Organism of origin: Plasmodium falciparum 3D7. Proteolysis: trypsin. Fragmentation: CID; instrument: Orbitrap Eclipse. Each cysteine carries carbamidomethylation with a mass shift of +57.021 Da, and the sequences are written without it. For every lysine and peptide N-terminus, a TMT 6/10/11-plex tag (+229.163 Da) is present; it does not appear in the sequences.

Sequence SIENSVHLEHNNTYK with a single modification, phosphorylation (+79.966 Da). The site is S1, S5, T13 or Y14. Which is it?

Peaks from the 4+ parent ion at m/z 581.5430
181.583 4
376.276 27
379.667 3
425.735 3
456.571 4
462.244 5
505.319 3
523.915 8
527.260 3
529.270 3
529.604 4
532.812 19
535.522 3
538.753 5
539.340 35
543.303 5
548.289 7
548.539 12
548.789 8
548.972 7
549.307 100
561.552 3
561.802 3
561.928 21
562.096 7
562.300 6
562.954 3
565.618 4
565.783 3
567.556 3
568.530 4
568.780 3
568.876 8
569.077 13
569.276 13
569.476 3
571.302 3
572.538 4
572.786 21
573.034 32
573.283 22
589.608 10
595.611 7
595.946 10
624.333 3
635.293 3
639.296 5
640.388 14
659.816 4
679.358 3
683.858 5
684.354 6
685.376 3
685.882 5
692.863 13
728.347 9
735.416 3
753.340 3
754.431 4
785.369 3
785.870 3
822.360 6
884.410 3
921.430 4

S1 fits b3 at 639.296 and b4 at 753.340; the alternative, S5, fails to. Putting the modification on S1 matches b12^3+ at 561.928, y3 at 640.388 and y9^2+ at 692.863; putting it on T13 does not. y2 at 539.340, b12^3+ at 561.928 and y3 at 640.388 can be explained by S1 but not by Y14. Assigned site S1: S[Phospho]IENSVHLEHNNTYK.

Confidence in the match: almost certain
Identified fragments: y1 = 376.276, y2 = 539.340, y3 = 640.388, y4 = 754.431, y8^2+ = 624.333, y9^2+ = 692.863, y9^3+ = 462.244, b3 = 639.296, b4 = 753.340, b7^2+ = 538.753, b9^2+ = 659.816, b10^2+ = 728.347, b11^2+ = 785.369, b11^3+ = 523.915, b12^3+ = 561.928, b13^3+ = 595.611, y5-H2O^2+ = 425.735, y9-H2O^2+ = 683.858, y9-NH3^2+ = 684.354, b5-H2O = 822.360, b6-H2O = 921.430, b10-H3PO4^2+ = 679.358, b13^3+ isotope = 595.946, b11^2+ isotope = 785.870